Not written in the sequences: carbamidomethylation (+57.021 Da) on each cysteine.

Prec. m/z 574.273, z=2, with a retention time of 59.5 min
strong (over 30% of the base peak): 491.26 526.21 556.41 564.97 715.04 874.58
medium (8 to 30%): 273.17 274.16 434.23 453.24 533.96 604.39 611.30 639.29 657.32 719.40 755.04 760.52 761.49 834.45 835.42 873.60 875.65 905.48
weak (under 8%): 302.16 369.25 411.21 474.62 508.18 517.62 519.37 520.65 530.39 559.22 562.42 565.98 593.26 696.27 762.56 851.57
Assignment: ELADDIGCVR
Confidence: 0.99
Mods: only the fixed ones
Chemical formula: C46H78N14O18S
Intensity explained: 63%
Cleavages seen: 7 of 9
Fragment matches: 491.26: y4, 564.97: precursor-H2O^2, 874.58: b8, 526.21: b5-H2O, 604.39: y5, 639.29: b6-H2O, 905.48: y8, 834.45: y7, 719.40: y6, 657.32: b6, 274.16: y2, 835.42: y7 isotope, 434.23: y3, 875.65: b8 isotope, 453.24: y8^2, 696.27: b7-H2O, 411.21: b4-H2O

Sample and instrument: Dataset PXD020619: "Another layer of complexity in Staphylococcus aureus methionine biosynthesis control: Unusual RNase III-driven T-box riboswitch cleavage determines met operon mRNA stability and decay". organism=Staphylococcus aureus subsp. aureus str. Newman. Recorded for this sample: strain: Newman; material: cells; medium: chemically defined medium without methionine; treatment: methionine addition after methionine deprivation; dose: 10 mM methionine; time: 240 min after methionine addition; method: Orbitrap Elite, label-free. The digestion used trypsin. Fragmentation was done with CID. Fragment m/z values are accurate only to about 0.5.